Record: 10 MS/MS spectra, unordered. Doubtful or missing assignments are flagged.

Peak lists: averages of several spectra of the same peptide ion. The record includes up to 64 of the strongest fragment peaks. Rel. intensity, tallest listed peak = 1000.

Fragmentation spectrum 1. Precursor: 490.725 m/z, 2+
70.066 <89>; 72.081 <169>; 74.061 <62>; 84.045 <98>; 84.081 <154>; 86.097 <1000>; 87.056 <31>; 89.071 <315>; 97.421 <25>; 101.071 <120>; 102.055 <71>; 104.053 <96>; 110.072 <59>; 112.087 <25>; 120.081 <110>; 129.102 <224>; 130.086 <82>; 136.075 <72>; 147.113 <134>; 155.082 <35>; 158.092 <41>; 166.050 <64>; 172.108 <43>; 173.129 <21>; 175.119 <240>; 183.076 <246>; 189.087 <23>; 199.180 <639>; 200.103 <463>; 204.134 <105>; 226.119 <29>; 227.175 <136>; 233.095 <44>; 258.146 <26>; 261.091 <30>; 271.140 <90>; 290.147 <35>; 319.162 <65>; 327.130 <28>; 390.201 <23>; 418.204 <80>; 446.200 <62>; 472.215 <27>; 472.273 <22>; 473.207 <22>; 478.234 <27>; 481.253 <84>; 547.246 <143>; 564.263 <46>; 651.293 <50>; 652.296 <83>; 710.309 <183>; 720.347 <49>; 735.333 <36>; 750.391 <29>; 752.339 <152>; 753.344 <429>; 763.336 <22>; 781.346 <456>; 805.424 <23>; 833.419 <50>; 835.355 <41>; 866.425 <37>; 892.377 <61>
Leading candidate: AQAFEQ[Oxidation]DR (confident)
PTMs: oxidation on Q6
Fragment matches:
200.103	b2
781.346	y6
183.076	b2-17
175.119	y1
710.309	y5
547.246	b5
101.071	Q immonium
120.081	F immonium
84.045	E-18 immonium
271.140	b3
418.204	b4
102.055	E immonium
446.200	y7-18^2
892.377	y7-17
172.108	a2
158.092	y1-17
290.147	y2
112.087	R-17 immonium
763.336	y6-18

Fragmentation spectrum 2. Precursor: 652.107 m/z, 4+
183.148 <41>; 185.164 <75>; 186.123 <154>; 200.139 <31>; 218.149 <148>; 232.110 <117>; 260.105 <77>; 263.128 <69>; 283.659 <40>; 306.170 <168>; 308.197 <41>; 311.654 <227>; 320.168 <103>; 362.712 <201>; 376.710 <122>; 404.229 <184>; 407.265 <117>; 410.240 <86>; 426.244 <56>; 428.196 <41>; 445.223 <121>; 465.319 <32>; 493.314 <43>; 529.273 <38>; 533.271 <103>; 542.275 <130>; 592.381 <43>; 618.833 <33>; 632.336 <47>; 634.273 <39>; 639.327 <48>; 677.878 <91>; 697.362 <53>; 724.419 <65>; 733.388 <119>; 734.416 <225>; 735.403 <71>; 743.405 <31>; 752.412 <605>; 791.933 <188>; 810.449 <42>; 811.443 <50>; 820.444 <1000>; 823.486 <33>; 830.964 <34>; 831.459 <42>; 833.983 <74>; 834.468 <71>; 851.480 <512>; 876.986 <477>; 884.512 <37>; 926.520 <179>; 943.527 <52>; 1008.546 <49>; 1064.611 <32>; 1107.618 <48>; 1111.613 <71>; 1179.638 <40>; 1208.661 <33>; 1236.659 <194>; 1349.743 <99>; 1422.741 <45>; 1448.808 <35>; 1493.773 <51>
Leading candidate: C[Carboxymethyl]VK[Carboxymethyl]PPIVIGDISRPAPITVEWAK (confident)
PTMs: carboxymethylation on C1 and carboxymethylation on K3
Fragment matches:
820.444	y15^2
876.986	y16^2
734.416	y13^2
791.933	y14^2
404.229	y3
926.520	y17^2
218.149	y2
733.388	y6
407.265	internal PPIV
533.271	y4
677.878	y12^2
1111.613	y10
943.527	y8
811.443	y15-18^2
632.336	y5
308.197	internal PPI
200.139	y2-18

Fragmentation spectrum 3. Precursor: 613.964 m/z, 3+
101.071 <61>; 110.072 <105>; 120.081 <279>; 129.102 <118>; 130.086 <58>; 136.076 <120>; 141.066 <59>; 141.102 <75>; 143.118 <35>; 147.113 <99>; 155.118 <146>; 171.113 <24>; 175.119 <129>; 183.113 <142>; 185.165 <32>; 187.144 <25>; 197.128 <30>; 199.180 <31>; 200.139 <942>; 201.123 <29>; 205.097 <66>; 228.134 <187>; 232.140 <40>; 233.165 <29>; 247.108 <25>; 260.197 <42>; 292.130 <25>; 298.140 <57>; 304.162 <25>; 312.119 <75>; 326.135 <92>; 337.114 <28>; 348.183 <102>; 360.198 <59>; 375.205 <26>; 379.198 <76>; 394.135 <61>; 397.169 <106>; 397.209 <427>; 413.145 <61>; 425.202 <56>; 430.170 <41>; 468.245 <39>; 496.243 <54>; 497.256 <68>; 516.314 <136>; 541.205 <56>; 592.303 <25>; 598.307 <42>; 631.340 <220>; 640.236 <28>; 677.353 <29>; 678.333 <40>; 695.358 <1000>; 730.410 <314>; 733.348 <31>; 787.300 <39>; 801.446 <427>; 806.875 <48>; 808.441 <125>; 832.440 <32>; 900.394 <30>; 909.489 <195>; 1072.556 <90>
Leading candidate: NIFGY[Nitro]QYTIPTHQGR (fairly confident); alternatively NIFGYQY[Nitro]TIPTHQGR (doubtful)
Same sequence; the site is what is uncertain.
PTMs: nitration on Y5
Fragment matches for the first candidate:
695.358	y6
200.139	a2
120.081	F immonium
909.489	y8
228.134	b2
175.119	y1
808.441	y7
136.076	Y immonium
110.072	H immonium
348.183	y6^2
1072.556	y9
497.256	y4
205.097	internal FG
394.135	internal GY[Nitro]Q
413.145	internal FGY[Nitro]
101.071	Q immonium
360.198	y3
541.205	internal FGY[Nitro]Q
806.875	y13^2
598.307	y5
232.140	y2
678.333	y6-17
733.348	y12^2
677.353	y6-18
337.114	internal Y[Nitro]Q
375.205	b3
592.303	y10-17^2
292.130	internal QY

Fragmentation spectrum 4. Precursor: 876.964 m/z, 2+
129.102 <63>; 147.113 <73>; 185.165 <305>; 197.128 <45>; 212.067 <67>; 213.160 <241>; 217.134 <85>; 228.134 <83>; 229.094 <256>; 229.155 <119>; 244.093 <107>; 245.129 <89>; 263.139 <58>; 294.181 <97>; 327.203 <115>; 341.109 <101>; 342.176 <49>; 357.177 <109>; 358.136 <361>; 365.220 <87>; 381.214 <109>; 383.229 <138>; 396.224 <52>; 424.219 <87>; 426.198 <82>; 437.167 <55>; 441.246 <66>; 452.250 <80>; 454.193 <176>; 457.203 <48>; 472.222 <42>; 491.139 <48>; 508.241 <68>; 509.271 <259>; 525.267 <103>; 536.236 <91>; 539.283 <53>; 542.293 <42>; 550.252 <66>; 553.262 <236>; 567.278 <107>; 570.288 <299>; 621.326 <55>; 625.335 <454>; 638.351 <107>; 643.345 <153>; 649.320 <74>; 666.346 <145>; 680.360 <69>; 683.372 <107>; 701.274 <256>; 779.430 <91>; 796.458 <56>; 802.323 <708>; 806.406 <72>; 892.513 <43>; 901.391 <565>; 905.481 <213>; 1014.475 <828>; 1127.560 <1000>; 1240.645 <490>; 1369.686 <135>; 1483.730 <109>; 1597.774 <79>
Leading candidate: VLNNEIILVTC[Dioxidation]GSAFK (confident)
PTMs: dioxidation on C11
Fragment matches:
358.136	internal NNE
185.165	a2
570.288	b5
509.271	y5
213.160	b2
553.262	b5-17
666.346	b6-17
327.203	b3
357.177	internal NEI
683.372	b6
294.181	y2
779.430	b7-17
365.220	y3
424.219	b4-17
452.250	y4
147.113	y1
441.246	b4
129.102	y1-18
796.458	b7
342.176	internal LNN
892.513	b8-17
542.293	a5

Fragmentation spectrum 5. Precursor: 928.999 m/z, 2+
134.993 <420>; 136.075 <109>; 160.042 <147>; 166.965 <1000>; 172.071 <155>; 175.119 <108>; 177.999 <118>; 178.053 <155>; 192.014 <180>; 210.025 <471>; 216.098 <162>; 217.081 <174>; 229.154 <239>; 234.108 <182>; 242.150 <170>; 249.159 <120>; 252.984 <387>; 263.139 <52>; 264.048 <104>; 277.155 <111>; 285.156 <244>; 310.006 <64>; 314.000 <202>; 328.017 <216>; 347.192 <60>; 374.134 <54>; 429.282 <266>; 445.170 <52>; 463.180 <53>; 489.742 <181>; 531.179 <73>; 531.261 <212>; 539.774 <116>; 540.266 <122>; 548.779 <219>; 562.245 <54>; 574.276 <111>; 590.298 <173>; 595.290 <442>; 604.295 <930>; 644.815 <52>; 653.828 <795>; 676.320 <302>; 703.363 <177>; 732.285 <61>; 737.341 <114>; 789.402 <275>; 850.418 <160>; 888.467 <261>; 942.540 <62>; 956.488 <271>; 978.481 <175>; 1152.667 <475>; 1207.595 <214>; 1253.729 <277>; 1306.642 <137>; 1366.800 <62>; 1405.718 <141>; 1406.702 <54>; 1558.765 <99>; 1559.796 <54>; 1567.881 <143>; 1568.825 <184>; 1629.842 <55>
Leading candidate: NGLAC[Dioxidation]ITPISALNQPGKK (fairly confident)
PTMs: dioxidation on C5
Fragment matches:
1152.667	y11
1253.729	y12
429.282	y4
285.156	b3
172.071	b2
942.540	y9
1366.800	y13

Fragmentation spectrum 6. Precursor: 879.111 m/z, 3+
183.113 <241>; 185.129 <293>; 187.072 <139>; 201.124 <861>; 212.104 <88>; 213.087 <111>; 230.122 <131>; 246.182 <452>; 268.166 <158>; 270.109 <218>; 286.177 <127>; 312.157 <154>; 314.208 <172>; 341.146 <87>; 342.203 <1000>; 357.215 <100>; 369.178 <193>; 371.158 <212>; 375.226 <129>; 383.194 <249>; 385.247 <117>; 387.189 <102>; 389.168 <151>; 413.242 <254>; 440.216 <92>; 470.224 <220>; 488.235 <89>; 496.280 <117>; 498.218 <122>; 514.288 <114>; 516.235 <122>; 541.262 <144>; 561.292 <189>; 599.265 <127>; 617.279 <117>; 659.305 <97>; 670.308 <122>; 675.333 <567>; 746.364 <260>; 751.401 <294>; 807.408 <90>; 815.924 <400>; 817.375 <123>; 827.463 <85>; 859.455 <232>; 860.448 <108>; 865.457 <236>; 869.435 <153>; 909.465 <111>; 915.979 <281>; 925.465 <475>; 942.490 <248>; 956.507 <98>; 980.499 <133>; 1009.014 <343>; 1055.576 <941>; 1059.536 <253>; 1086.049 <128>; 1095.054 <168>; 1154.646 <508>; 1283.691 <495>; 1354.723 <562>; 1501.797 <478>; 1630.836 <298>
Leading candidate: LDIATGETVEFAEVLM[Carbamidomethyl]IANGEEVK (leaning)
Fragment matches:
342.203	b3
201.124	a2
675.333	y6
246.182	y2
746.364	y7
413.242	b4
859.455	y8
561.292	y5
314.208	a3
268.166	internal IAT-18
389.168	internal TGET
375.226	y3
286.177	internal IAT
385.247	a4
496.280	b5-18
514.288	b5
909.465	y16-17^2
860.448	y8 M+1
387.189	internal GETV
357.215	y3-18

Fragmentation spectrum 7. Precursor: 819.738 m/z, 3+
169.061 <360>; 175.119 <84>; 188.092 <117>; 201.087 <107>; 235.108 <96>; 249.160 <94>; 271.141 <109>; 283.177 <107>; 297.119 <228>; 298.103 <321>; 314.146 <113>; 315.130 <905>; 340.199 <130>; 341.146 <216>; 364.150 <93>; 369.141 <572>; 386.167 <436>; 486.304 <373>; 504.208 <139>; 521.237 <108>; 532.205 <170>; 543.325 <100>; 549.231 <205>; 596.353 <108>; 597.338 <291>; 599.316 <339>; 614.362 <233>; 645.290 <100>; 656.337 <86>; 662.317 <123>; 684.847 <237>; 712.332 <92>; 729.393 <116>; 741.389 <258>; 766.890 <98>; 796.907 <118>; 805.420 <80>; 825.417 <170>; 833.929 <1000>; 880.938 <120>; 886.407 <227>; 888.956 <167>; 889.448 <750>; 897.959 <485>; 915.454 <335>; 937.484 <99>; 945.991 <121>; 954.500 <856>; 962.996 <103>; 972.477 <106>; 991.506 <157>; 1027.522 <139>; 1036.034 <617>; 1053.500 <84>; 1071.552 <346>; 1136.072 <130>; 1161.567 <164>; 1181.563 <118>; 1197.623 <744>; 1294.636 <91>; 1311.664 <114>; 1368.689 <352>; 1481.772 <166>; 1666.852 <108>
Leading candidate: ANEAYLQGQLGNPK[Carboxymethyl]GEDQPNKK (fairly confident)
PTMs: carboxymethylation on K14
Fragment matches:
315.130	b3
889.448	y16-18^2
369.141	b4-17
386.167	b4
486.304	y4
169.061	b2-17
915.454	y8
298.103	b3-17
597.338	y5-17
614.362	y5
297.119	b3-18
341.146	internal DQP
549.231	b5
532.205	b5-17
825.417	y15-18^2
1027.522	y18-18^2
340.199	internal PNK
662.317	b6
945.991	y17-18^2
796.907	y14-18^2
729.393	y6
314.146	internal QGQ
521.237	a5
201.087	internal EA
645.290	b6-17
235.108	internal AY
364.150	internal EAY
1294.636	y11-18

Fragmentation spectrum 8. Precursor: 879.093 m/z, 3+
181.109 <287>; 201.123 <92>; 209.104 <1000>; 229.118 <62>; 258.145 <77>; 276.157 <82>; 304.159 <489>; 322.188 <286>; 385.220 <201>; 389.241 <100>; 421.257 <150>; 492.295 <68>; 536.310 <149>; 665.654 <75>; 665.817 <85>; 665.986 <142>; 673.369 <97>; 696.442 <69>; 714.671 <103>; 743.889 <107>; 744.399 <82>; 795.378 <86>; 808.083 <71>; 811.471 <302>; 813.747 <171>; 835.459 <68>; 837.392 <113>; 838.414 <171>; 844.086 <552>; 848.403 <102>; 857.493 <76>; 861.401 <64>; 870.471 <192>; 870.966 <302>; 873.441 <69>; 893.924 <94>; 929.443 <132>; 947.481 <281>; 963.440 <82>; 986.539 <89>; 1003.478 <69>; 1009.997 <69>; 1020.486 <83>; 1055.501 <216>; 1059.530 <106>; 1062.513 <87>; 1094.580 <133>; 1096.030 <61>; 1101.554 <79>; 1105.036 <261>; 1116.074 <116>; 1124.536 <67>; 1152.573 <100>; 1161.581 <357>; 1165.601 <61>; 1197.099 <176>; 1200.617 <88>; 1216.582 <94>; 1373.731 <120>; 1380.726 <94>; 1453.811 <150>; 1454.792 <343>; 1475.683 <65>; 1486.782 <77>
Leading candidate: HAIVAITEHM[Carbamidomethyl]C[Carbamidomethyl]DVDELAHFIEK (leaning); alternatively HAIVAITEH[Carbamidomethyl]MC[Carbamidomethyl]DVDELAHFIEK (doubtful)
Same sequence; the site is what is uncertain.
Fragment matches for the first candidate:
209.104	b2
181.109	a2
322.188	b3
421.257	b4
536.310	y4
389.241	y3
673.369	y5
986.539	y8
1200.617	y10
276.157	y2
744.399	y6
1101.554	y9
258.145	y2-18
857.493	y7
492.295	b5
835.459	b8
1475.683	y12

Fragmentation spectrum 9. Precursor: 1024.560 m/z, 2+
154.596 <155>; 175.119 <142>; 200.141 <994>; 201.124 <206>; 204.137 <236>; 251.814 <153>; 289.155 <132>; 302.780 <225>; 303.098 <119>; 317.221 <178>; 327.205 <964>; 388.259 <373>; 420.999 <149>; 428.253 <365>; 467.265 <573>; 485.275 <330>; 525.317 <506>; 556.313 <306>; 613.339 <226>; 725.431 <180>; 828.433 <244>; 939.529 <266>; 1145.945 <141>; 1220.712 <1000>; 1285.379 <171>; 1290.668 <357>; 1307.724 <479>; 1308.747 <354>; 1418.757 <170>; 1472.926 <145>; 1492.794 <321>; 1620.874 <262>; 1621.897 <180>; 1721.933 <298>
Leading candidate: [Carbamidomethyl]-VAVTGAGQSPALDVTVHAIGK (confident)
PTMs: carbamidomethylation on the N-terminus
Fragment matches:
1220.712	y12
200.141	a2
327.205	b3
467.265	b5-18
525.317	y5
1307.724	y13
388.259	y4
428.253	b4
1308.747	y13 M+1
485.275	b5
556.313	b6
1721.933	y18
939.529	y9
1620.874	y17
828.433	b9
204.137	y2
613.339	b7
201.124	internal VT
1621.897	y17 M+1
725.431	y7
317.221	y3
1418.757	y14-17

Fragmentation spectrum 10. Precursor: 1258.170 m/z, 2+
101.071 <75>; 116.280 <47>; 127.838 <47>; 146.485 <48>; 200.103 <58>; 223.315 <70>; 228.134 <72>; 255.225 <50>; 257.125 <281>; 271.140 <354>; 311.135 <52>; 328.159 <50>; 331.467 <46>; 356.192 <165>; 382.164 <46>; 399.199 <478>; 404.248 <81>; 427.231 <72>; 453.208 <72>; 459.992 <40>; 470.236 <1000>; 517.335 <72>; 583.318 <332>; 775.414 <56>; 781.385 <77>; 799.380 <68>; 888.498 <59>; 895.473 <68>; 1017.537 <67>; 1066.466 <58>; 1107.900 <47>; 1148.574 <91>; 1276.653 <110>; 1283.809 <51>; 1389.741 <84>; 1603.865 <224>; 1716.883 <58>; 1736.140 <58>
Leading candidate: [Carbamyl]-VQQAIDTITLLQMEIEELKEK (confident)
PTMs: carbamylation on the N-terminus
Fragment matches:
470.236	b4
399.199	b3
271.140	b2
583.318	b5
257.125	internal QQ
1603.865	y13
1276.653	y10
1148.574	y9
1389.741	y11
404.248	y3
781.385	b7-18
101.071	Q immonium
517.335	y4
453.208	b4-17
799.380	b7
895.473	b8-17
1017.537	y8
888.498	y7
200.103	internal QA
775.414	y6
328.159	internal QQA
382.164	b3-17

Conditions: Sample organism: Escherichia coli. Note that fragmentation was by HCD.